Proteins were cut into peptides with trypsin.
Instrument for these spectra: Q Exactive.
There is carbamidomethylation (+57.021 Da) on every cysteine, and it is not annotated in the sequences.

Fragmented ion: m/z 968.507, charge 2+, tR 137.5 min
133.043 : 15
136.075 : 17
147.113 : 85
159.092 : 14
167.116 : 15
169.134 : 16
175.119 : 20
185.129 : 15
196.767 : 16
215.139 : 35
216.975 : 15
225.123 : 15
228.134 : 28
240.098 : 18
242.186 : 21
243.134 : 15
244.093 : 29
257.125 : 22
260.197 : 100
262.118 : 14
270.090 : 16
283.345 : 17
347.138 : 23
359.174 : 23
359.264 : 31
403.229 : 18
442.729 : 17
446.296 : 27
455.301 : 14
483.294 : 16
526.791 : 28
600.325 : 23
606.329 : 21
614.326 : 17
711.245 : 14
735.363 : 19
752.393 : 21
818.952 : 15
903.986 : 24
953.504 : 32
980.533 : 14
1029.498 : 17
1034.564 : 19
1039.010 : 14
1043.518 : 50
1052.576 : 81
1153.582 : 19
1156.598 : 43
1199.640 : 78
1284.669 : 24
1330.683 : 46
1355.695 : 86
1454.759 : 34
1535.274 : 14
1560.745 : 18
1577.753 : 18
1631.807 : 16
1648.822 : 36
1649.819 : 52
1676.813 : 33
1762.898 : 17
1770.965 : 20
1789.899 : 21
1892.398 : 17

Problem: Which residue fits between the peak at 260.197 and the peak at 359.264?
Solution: The separation is 99.067, consistent with valine (V) at residue mass 99.068.

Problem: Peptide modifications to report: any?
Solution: No, nothing to report.

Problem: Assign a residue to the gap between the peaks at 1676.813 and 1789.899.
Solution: That is a gap of 113.086, so it matches leucine or isoleucine (L/I) (residue mass 113.084).

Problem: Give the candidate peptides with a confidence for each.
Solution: ELNTRPLEVFMCSVLK, secure

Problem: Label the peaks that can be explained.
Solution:
- y2, 260.197
- y1, 147.113
- b9, 1052.576
- b10, 1199.640
- a14 iso1, 1649.819
- b11, 1330.683
- a14, 1648.822
- a2, 215.139
- b14, 1676.813
- b8, 953.504
- y3, 359.264
- LN internal, 228.134
- b9 2+, 526.791
- y4, 446.296
- y15 2+, 903.986
- b10 2+, 600.325
- CSV internal, 347.138
- y5, 606.329
- y2-H2O, 242.186
- b15, 1789.899
- b9-H2O, 1034.564
- b13, 1577.753
- b5, 614.326
- b2, 243.134
- imm. C(cam), 133.043
- b2-H2O, 225.123

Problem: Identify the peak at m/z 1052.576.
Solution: Peak m/z 1052.576 -> b9: the first 9 residues (ELNTRPLEV), charge 1+.

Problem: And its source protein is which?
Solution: small monomeric GTPase (sar1b, A0A8P4GLV9), residues 167 to 182.

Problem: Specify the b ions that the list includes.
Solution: b2, b5, b8, b9, b10, b11, b13, b14 and b15.

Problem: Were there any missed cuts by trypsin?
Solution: The peptide contains none.